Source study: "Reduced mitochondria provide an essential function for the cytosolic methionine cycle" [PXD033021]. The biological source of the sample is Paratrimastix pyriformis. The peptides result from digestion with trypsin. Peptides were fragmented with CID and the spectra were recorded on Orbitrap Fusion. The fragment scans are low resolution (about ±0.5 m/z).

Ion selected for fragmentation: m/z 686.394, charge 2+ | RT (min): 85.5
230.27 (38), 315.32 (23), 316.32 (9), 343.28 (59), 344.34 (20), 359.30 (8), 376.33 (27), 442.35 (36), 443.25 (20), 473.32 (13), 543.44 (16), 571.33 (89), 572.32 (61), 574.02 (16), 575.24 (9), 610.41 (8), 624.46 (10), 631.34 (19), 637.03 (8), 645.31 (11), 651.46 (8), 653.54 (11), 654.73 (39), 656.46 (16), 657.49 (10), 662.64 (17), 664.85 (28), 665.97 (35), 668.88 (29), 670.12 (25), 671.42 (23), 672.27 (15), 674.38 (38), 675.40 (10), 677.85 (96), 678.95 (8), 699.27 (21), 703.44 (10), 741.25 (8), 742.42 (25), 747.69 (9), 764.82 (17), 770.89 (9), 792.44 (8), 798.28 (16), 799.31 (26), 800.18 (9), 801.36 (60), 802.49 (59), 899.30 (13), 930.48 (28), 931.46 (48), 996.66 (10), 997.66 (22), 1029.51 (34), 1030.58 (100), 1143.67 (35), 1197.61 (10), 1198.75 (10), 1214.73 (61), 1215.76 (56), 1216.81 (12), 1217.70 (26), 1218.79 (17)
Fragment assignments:
  376.33 y4
  631.34 y7 +GPT
  801.36 y9 +LG
  930.48 y10 +E
  1029.51 y11 +V
  343.28 b1 +[TMT6plex]-L
  442.35 b2 +V
  571.33 b3 +E
  996.66 b8
  1197.61 b11 +GSG
  359.30 y4-NH3
  315.32 a1
  543.44 a3
  656.46 a4
Ranked matches:
1. [TMT6plex]-LVELGGPTGSGR [very strong, 99%]
Modified residues: a TMT 6/10/11-plex tag on the N-terminus | Monoisotopic mass: 1370.7721 Da | Explained intensity: 26% | Backbone bonds with an ion: 6 of 11 | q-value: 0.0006 | From protein: Multidrug resistance-associated protein (PAPYR_10083, A0ABQ8U8I9) | Species: Paratrimastix pyriformis | Observed mass: 1370.773 Da | Residues the ladder does not order: L4-G5, G6-T8, G9-G11